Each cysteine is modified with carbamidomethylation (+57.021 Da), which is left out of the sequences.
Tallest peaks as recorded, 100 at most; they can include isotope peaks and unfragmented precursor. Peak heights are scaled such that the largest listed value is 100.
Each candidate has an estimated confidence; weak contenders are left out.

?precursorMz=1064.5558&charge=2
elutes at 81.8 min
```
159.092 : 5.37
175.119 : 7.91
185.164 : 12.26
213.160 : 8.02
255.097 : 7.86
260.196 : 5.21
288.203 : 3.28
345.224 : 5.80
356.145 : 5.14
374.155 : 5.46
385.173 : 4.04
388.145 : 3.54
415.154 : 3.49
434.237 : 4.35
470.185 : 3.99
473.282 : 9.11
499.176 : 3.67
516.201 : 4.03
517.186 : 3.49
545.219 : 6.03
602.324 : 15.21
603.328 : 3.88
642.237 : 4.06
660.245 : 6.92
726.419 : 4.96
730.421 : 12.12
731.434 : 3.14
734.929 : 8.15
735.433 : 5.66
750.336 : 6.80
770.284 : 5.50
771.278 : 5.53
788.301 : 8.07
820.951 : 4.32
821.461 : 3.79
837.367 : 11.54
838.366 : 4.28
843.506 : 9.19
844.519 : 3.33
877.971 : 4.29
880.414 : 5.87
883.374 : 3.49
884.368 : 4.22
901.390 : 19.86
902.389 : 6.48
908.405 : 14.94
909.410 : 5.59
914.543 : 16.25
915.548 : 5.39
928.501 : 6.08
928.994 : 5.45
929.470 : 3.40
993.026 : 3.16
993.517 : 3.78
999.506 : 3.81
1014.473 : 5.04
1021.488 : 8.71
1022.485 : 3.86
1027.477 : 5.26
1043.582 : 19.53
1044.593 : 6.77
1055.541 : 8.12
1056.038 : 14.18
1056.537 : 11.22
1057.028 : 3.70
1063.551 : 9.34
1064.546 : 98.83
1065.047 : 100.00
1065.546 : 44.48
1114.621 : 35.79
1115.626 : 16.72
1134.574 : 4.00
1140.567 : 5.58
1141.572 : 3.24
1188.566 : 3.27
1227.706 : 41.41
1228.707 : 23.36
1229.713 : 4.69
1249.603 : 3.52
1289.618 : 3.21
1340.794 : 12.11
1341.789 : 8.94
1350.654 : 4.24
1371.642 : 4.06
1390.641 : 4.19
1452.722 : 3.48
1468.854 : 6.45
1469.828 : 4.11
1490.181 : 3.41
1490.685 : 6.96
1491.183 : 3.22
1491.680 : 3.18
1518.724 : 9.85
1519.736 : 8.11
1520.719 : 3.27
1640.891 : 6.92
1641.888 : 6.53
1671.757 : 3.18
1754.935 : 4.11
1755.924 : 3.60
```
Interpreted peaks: [(175.12, "y(1)"), (288.20, "y(2)"), (345.22, "y(3)"), (473.28, "y(4)"), (602.32, "y(5)"), (730.42, "y(6)"), (843.51, "y(7)"), (914.54, "y(8)"), (1043.58, "y(9)"), (1114.62, "y(10)"), (1227.71, "y(11)"), (1340.79, "y(12)"), (1468.85, "y(13)"), (734.93, "y(13)(2+)"), (1640.89, "y(15)"), (820.95, "y(15)(2+)"), (1754.94, "y(16)"), (877.97, "y(16)(2+)"), (928.50, "y(17)(2+)"), (993.03, "y(18)(2+)"), (374.16, "b(3)"), (545.22, "b(5)"), (660.25, "b(6)"), (788.30, "b(7)"), (901.39, "b(8)"), (1014.47, "b(9)"), (726.42, "y(13)-NH3(2+)"), (255.10, "b(2)-H2O"), (356.15, "b(3)-H2O"), (470.19, "b(4)-H2O"), (642.24, "b(6)-H2O"), (771.28, "b(7)-NH3"), (883.37, "b(8)-H2O"), (884.37, "b(8)-NH3"), (1055.54, "prec-H2O(2+)"), (1056.04, "prec-NH3(2+)"), (1064.55, "prec(2+)"), (388.15, "TNGD internal"), (415.15, "NGDQ internal"), (603.33, "y(5) isotope"), (735.43, "y(13)(2+) isotope"), (902.39, "b(8) isotope"), (915.55, "y(8) isotope"), (928.99, "y(17)(2+) isotope"), (1044.59, "y(9) isotope"), (1056.54, "prec-NH3(2+) isotope"), (1065.05, "prec(2+) isotope"), (1065.55, "prec(2+) 2nd isotope"), (1115.63, "y(10) isotope"), (1228.71, "y(11) isotope"), (1229.71, "y(11) 2nd isotope"), (1341.79, "y(12) isotope"), (1641.89, "y(15) isotope"), (1755.92, "y(16) isotope")]
Interpretation: [Acetyl]-TETNGDQILAEALKEQGLR (0.90)
PTMs: acetylation on the N-terminus
Precursor mass error: +7.6 ppm
Intensity explained: 74%
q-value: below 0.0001
Species: Nasonia vitripennis

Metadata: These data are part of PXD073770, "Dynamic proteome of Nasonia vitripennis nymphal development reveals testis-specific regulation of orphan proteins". Species of origin: Nasonia vitripennis. Digest: trypsin. Mass spectrometer used: Q Exactive HF.